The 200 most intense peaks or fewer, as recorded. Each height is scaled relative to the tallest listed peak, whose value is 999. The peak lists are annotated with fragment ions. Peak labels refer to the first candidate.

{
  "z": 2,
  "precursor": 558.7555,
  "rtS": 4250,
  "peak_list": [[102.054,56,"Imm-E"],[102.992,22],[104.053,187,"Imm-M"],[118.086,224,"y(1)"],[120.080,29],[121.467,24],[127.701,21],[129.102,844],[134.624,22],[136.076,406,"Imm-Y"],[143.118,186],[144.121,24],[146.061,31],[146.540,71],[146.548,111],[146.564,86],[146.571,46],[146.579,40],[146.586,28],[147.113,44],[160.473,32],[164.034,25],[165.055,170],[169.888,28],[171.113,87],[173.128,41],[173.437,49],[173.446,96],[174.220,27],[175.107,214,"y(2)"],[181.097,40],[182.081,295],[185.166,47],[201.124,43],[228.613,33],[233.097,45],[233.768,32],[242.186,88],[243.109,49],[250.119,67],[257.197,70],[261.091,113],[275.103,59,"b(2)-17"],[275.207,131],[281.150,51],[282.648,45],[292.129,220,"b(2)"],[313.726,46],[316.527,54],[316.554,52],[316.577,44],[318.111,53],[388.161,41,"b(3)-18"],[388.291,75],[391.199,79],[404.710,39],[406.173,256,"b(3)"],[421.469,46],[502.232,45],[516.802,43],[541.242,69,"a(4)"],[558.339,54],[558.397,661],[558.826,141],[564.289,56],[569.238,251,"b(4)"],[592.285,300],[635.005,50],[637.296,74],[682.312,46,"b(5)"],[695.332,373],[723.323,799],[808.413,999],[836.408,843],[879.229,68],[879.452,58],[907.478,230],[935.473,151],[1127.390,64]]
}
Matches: {"YQNYIMEGV": "secure, 99%"}
Modified residues: none
Molecular formula: C50H73N11O16S
Monoisotopic mass: 1115.4957 Da
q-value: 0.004
Protein's organism: Homo sapiens
Order not fixed by the main ion series: Y1-Q2, M6-E7

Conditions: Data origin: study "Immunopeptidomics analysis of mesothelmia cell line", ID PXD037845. Source species: Homo sapiens. Data were acquired on peptides that had not been treated with a protease. These spectra were measured on Orbitrap Fusion.